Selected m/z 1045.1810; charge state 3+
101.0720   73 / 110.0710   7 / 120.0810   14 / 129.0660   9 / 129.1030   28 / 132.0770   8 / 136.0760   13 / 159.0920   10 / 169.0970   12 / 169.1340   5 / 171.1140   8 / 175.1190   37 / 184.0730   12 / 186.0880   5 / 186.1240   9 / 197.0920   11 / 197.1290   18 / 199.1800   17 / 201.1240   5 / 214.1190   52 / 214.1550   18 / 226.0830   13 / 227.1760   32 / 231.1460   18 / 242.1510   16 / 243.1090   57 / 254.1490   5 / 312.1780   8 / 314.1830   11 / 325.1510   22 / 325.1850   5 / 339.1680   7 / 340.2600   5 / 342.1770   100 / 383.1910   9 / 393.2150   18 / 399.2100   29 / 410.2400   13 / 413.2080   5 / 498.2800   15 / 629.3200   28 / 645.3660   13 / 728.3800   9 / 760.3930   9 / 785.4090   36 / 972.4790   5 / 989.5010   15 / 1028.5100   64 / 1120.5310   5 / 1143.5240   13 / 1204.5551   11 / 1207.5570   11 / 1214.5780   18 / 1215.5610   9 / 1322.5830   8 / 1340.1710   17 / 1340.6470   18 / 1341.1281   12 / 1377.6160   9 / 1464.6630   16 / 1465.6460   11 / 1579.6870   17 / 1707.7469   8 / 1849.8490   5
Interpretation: VNQIGTLTESIQAAKDSYADGWGVMVSHR
Confidence: near certain, 99%
Other candidates: none
Mods: none
Molecular formula: C135H213N39O45S
Calculated monoisotopic mass: 3132.5298 Da
Share of listed intensity explained: 68%
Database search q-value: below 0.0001
From protein: Enolase (emp-7, Q7RV85)
Species: Neurospora crassa
Ions assigned: 101.0720: imm Q, 110.0710: imm H, 136.0760: imm Y, 159.0920: imm W, 171.1140: internal-IG, 175.1190: y1, 186.1240: a2, 197.0920: b2-17, 201.1240: internal-SI, 214.1190: b2, 214.1550: internal-QI-28, 242.1510: internal-QI, 243.1090: internal-NQ, 312.1780: y2, 314.1830: a3, 325.1510: b3-17, 342.1770: b3, 393.2150: y7(2+), 399.2100: y3, 498.2800: y4, 629.3200: y5, 728.3800: y6, 785.4090: y7, 1028.5100: y9, 1143.5240: y10, 1204.5551: y22(2+), 1214.5780: y11, 1340.1710: y25(2+), 1377.6160: y12, 1464.6630: y13, 1579.6870: y14, 1849.8490: y17

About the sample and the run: The sample was sourced from Neurospora crassa. The sample: strain: FGSC 2489; genotype: wild type; medium: Vogel's salts, pre-grown on 2% sucrose; treatment: D-galacturonic acid + L-rhamnose; dose: 1 mM each; time: 2 minute. Proteins were cut into peptides with trypsin. Acquired on Q Exactive.